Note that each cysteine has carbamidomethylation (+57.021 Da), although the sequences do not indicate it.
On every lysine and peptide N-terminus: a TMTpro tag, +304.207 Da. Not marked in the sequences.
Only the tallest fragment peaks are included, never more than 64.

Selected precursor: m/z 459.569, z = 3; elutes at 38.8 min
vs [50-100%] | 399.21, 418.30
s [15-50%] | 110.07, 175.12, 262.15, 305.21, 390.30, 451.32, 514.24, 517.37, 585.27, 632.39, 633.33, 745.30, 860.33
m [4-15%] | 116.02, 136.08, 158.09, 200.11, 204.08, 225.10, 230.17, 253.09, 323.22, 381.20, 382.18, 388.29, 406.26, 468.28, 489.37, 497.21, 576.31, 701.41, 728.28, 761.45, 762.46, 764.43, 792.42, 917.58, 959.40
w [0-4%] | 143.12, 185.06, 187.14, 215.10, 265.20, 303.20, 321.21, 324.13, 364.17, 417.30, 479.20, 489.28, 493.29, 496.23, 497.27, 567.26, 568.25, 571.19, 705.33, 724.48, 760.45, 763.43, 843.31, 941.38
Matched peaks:
  175.12 y1 +R
  262.15 y2 +S
  399.21 y3 +H
  200.11 y3++
  514.24 y4 +D
  585.27 y5 +A
  745.30 y6 +C
  860.33 y7 +D
  959.40 y8 +V
  418.30 b1 +L
  517.37 b2 +V
  632.39 b3 +D
  792.42 b4 +C
  158.09 y1-NH3
  381.20 y3-H2O
  382.18 y3-NH3
  496.23 y4-H2O
  497.21 y4-NH3
  567.26 y5-H2O
  568.25 y5-NH3
  728.28 y6-NH3
  843.31 y7-NH3
  941.38 y8-H2O
  390.30 a1
  489.37 a2
  764.43 a4
  215.10 internal-VD
  225.10 internal-HS
  253.09 internal-DH
  324.13 internal-ADH
  110.07 Imm-H
  305.21 cleaved tag
Candidate: LVDCADHSR 99%
PTMs: only the fixed ones | Chemical formula: C50[13C]7H94N16[15N]2O19S | Theoretical neutral mass: 1375.6839 Da | Backbone bonds with an ion: 8 of 8 | Protein's organism: Mus musculus | Termini: one end was not made by the enzyme | Order not fixed by the main ion series: none

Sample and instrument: The sample was taken from Mus musculus. Protease used: trypsin. Spectra from Orbitrap Fusion Lumos.